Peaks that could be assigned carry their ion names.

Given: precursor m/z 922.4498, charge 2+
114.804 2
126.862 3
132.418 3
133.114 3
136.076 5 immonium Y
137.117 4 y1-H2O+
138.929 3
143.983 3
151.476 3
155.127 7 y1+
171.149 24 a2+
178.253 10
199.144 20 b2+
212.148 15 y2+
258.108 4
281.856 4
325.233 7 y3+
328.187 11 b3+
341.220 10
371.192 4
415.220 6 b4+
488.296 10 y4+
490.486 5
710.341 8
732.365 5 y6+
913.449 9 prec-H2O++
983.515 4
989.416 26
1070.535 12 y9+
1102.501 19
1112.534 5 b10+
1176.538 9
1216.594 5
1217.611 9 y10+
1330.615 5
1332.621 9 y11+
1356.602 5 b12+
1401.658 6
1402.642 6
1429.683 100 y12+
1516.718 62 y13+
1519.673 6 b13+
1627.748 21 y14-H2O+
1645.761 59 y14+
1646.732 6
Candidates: {"VVESPDFSK[+8.0142]DEDYLGK[+8.0142]": "99%"}
PTMs: a heavy SILAC label on K9 and a heavy SILAC label on K16
Molecular formula: C69[13C]12H122N14[15N]4O30
Mass error: -0.4 ppm
Share of listed intensity explained: 73%
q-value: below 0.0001
Precursor neutral mass: 1842.885 Da

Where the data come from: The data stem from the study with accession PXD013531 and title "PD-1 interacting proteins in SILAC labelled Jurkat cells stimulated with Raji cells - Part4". The biological source of the sample is Homo sapiens. Proteins were digested with trypsin. The mass spectrometer was Orbitrap Fusion Lumos. Where isotope peaks gave a fragment's charge, it was converted to its singly charged m/z.